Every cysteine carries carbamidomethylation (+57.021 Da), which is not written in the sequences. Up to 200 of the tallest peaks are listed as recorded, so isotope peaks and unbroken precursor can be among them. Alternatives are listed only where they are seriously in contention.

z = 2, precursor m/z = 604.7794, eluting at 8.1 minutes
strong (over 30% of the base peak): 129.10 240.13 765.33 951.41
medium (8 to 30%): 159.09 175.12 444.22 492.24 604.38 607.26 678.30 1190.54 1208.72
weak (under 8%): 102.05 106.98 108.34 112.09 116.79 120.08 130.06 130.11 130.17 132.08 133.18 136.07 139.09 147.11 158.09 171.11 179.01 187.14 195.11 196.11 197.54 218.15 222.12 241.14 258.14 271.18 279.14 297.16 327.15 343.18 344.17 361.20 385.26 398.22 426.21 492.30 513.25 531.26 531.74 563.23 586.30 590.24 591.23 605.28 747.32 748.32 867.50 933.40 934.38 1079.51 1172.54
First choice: EKWSADMWR
Probability correct: 99%
Molecular formula: C54H77N15O15S
Calculated monoisotopic mass: 1207.5444 Da
Intensity explained: 66%
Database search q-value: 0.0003
Neutral mass: 1207.544 Da
Order not shown by the fragments: none
Interpreted peaks:
mz,ion
102.05,a1
112.09,Imm-R-NH3
158.09,y1-NH3
159.09,Imm-W
175.12,y1
240.13,b2-H2O
241.14,b2-H2O 13C
258.14,b2
344.17,y2-NH3
361.20,y2
426.21,b3-H2O
444.22,b3
492.24,y3
513.25,b4-H2O
531.26,b4
531.74,y8-NH3^2
590.24,y4-NH3
607.26,y4
678.30,y5
747.32,y6-H2O
765.33,y6
933.40,y7-H2O
934.38,y7-NH3
951.41,y7
1079.51,y8

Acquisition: Cell lysate digested and fractionated offline (about 48 fractions); fractions analysed by LC-MS/MS on an Orbitrap Fusion Lumos, processed with MaxQuant. The digestion used trypsin. Tandem mass spectra were obtained on Orbitrap Fusion Lumos.